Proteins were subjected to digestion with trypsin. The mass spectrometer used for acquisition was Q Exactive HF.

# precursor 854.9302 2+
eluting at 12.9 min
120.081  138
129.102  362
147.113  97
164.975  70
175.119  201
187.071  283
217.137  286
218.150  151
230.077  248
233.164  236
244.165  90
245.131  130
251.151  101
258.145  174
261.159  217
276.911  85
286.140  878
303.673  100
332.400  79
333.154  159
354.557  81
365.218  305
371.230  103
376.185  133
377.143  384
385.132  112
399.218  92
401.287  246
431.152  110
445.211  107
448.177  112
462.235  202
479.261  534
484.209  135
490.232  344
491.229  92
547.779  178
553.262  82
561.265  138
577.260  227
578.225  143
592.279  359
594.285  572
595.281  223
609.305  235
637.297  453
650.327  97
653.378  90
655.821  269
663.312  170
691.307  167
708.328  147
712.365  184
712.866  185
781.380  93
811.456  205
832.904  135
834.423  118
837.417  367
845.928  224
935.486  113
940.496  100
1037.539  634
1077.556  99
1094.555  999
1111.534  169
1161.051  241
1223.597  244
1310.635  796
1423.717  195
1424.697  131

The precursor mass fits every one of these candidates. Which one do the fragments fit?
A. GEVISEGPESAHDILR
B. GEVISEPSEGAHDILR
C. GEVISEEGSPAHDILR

Option A: GEVISEGPESAHDILR. Tally of matched b and y ions: 16 for A, 13 for B and 13 for C.

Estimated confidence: 0.99
Marked peaks: y1 = 175.119, y3 = 401.287, y5 = 653.378, y7 = 811.456, y8 = 940.496, y9 = 1037.539, y10 = 1094.555, y10^2 = 547.779, y11 = 1223.597, y12 = 1310.635, y12^2 = 655.821, y13 = 1423.717, y13^2 = 712.365, b2 = 187.071, b3 = 286.140, b4 = 399.218, y8-NH3^2 = 462.235, a3 = 258.145, a4 = 371.230, precursor-H2O^2 = 845.928, int. HDIL = 479.261, y13^2 13C = 712.866